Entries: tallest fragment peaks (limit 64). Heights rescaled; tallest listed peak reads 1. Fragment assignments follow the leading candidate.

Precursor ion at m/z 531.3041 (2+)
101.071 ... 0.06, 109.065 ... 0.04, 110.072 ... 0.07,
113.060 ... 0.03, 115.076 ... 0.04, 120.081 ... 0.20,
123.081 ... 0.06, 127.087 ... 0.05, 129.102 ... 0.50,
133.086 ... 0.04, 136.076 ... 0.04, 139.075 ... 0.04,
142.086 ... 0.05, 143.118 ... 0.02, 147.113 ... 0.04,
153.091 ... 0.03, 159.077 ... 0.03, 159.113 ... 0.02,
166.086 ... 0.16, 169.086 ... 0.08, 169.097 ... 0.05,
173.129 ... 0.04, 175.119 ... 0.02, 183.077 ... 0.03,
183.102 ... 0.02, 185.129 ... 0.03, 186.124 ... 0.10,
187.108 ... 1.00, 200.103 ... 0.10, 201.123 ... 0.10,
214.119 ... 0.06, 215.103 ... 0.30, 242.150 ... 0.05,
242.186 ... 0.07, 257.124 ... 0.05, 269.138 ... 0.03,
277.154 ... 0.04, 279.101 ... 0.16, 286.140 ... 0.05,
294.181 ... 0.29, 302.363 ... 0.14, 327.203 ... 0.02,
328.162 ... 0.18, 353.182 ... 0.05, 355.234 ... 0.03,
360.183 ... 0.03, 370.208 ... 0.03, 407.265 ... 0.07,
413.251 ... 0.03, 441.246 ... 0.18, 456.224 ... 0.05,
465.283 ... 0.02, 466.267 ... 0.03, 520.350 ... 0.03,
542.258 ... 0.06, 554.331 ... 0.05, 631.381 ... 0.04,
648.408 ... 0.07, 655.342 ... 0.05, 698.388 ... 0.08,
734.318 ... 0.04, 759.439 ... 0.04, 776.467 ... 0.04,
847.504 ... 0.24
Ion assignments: y1+ at 166.086, y2+ at 294.181, y3+ at 407.265, y4+ at 520.350, y5+ at 648.408, y6+ at 776.467, y7+ at 847.504, b2+ at 215.103, b3+ at 286.140, b5+ at 542.258, b6+ at 655.342, y2-NH3+ at 277.154, y5-NH3+ at 631.381, y6-NH3+ at 759.439, a2+ at 187.108, int AQ at 200.103, int QI at 242.150, int IK at 242.186, int QQ at 257.124, int AQQ at 328.162, int QII at 355.234, int QQI at 370.208, int AQQI at 441.246, imm Q at 101.071, imm F at 120.081
Likeliest peptide: DVAQQIIKF
Probability correct: 99%
PTMs: none | Chemical formula: C49H80N12O14 | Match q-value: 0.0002 | Precursor neutral mass: 1060.594 Da | Order not fixed by the main ion series: D1-V2

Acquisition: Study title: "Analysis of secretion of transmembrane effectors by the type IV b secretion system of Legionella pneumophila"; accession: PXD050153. In terms of species, the sample is from Legionella pneumophila. Digestion: trypsin. These are HCD spectra acquired on Q Exactive.